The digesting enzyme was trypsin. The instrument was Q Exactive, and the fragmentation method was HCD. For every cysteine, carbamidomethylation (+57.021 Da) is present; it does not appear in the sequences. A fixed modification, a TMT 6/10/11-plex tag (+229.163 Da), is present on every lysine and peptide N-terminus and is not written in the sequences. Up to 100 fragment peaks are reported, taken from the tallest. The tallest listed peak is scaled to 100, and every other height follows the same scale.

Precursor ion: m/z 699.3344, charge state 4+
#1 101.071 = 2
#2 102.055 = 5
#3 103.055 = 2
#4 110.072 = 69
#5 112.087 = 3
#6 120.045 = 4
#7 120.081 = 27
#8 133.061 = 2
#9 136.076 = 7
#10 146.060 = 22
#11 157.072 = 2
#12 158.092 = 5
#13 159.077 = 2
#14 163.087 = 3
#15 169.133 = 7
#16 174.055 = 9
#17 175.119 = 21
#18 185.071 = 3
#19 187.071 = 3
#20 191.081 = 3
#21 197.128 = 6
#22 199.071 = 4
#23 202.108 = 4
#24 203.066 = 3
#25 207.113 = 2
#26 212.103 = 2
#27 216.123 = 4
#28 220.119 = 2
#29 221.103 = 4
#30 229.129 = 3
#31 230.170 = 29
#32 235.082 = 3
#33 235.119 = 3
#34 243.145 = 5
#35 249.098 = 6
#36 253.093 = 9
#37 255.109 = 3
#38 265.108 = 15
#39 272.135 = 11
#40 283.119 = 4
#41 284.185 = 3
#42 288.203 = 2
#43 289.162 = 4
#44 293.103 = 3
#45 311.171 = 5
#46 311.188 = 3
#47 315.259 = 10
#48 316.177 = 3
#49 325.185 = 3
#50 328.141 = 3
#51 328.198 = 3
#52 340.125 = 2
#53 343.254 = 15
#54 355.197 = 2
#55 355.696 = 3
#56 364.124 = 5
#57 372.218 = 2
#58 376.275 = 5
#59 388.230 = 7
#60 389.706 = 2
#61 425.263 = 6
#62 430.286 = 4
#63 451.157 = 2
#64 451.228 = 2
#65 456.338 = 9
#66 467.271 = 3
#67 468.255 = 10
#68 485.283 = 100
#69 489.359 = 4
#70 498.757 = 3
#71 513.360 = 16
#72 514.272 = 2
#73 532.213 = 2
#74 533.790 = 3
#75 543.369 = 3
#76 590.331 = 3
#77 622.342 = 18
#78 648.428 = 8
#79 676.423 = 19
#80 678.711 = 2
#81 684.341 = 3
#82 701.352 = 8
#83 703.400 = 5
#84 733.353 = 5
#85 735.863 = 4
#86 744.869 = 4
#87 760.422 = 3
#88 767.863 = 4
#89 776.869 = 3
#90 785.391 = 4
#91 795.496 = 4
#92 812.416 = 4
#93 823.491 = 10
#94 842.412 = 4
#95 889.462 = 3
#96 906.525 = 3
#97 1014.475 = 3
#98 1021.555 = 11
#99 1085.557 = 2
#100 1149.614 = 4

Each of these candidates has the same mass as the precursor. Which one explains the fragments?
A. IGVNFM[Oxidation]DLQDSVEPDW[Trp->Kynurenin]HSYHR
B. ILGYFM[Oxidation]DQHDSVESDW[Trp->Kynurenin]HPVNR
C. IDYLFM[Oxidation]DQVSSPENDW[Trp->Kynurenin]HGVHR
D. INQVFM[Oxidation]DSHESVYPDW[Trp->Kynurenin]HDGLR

Answer: B, ILGYFM[Oxidation]DQHDSVESDW[Trp->Kynurenin]HPVNR.

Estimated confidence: 90%
Peaks accounted for: 485.283 is y4; 110.072 is immonium H; 230.170 is tag ion; 120.081 is immonium F; 175.119 is y1; 676.423 is b4; 622.342 is y5; 513.360 is b3; 343.254 is b1; 1021.555 is b7-64; 272.135 is y2-17; 468.255 is y4-17; 823.491 is b5; 315.259 is a1; 456.338 is b2; 253.093 is internal-HD; 648.428 is a4; 169.133 is internal-PV-28; 136.076 is immonium Y; 388.230 is y3; 197.128 is internal-PV; 102.055 is immonium E; 243.145 is y4^2; 311.171 is internal-PVN; 733.353 is b10^2; 158.092 is y1-17; 795.496 is a5; 812.416 is y6; 289.162 is y2; 1149.614 is b8-64; 767.863 is b11-18^2; 203.066 is internal-DS; 328.141 is internal-W[Trp->Kynurenin]H; 235.119 is internal-HP; 776.869 is b11^2; 906.525 is b6-64; 1014.475 is y8; 467.271 is y4-18; 112.087 is immonium R-17; 1085.557 is b7; 340.125 is internal-HDS; 101.071 is immonium Q